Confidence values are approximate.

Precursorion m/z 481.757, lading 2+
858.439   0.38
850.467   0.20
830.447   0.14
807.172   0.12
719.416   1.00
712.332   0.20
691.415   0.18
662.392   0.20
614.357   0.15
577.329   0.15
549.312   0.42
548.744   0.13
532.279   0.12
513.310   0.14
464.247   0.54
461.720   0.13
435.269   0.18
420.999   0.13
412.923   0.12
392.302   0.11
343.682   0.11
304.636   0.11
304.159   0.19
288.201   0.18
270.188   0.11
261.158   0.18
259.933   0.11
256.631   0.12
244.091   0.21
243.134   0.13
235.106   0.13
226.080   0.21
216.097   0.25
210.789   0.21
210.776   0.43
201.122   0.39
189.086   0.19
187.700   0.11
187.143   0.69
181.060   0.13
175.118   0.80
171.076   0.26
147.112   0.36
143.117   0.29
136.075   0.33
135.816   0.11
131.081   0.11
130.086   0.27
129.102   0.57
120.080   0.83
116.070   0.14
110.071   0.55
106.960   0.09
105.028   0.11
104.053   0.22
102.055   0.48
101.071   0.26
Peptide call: NEGLNFLR, probability 0.99
PTMs: none
Molecular formula: C42H67N13O13
Theoretical neutral mass: 961.4981 Da
Matched intensity: 35%
Measured neutral mass: 961.499 Da
Order taken from the database: N1-E2
Marked peaks: 175.118 -> y1 | 288.201 -> y2 | 435.269 -> y3 | 549.312 -> y4 | 662.392 -> y5 | 719.416 -> y6 | 244.091 -> b2 | 270.188 -> y2-18 | 532.279 -> y4-17 | 830.447 -> y7-18 | 226.080 -> b2-18 | 216.097 -> a2 | 102.055 -> imm(E) | 120.080 -> imm(F)

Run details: The sample originates from Actinia fragacea. The sample: extract: SDT buffer protein extract, trypsin digest. Proteins were subjected to digestion with trypsin. Instrument for these spectra: Q Exactive HF.